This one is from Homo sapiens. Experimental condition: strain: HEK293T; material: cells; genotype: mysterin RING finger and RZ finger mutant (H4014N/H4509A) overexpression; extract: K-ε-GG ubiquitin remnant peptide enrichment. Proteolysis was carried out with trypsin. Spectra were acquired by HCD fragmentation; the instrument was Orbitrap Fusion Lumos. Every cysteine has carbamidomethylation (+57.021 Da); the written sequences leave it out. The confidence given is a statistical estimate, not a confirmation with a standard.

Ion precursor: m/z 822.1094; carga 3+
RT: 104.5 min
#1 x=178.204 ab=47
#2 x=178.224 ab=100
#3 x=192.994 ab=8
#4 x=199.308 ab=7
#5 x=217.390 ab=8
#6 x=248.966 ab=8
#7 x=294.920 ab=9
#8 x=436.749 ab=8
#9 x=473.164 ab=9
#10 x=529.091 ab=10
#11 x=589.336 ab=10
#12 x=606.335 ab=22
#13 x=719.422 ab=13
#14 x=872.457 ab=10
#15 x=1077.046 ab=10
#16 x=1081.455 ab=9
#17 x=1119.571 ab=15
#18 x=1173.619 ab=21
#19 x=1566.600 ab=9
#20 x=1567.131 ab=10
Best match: ILAHLWHLGYSPEDIIGNIFR
Assignment confidence: 0.60
Alternatives: nothing close
Marked peaks: 606.335 -> y5 | 719.422 -> y6 | 1119.571 -> y19^2+ | 1173.619 -> y10